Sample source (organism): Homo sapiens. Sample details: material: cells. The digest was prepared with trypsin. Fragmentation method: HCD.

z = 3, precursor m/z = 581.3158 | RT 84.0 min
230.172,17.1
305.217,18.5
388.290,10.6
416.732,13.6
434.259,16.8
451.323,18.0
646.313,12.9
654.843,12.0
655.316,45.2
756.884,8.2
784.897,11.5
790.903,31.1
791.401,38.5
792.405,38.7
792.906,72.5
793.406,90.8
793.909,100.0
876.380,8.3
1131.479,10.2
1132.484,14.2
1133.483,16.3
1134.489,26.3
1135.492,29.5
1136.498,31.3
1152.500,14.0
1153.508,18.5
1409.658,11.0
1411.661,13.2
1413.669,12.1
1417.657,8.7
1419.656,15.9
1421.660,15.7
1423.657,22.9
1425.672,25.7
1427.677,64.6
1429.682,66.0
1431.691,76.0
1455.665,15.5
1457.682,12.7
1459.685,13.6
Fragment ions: no ion series assigned
Possible sequences: unknown